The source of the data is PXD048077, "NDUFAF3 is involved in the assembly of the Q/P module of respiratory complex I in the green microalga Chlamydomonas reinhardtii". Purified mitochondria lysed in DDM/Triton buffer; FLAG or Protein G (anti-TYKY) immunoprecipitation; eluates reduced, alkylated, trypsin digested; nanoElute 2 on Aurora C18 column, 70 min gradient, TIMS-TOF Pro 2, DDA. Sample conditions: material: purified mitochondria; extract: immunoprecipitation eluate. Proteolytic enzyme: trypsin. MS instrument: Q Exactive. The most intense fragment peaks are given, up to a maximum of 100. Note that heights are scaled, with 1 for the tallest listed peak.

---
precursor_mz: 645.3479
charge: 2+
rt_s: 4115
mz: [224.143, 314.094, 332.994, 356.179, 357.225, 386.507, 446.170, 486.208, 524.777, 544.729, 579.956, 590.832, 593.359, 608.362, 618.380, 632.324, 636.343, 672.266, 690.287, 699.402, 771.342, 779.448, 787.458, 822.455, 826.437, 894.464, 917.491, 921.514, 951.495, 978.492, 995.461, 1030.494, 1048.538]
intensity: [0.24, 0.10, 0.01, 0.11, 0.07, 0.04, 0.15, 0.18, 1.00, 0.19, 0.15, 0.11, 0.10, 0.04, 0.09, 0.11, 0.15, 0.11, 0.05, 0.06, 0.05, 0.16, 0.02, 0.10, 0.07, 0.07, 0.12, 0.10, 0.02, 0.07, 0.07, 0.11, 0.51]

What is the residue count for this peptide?
The peptide has 11 residues.

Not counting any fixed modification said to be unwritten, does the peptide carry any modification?
No.

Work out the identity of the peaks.
y5	593.359
y6 +W	779.448
y7 +D	894.464
y8 +G	951.495
y9 +P	1048.538
y9(2+)	524.777
b9	1030.494
b2-18	224.143
parent-18(2+)	636.343
PGDWSF internal	690.287

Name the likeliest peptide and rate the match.
QLPGDWSFVLK
Estimated probability: 99%

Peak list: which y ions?
y5, y6, y7, y8 and y9.

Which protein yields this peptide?
Aspartate aminotransferase (CHLRE_09g387726v5, A8J129), residues 364 to 374.

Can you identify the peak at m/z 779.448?
The m/z 779.448 peak is y6, meaning the last 6 residues (WSFVLK), charge 1+.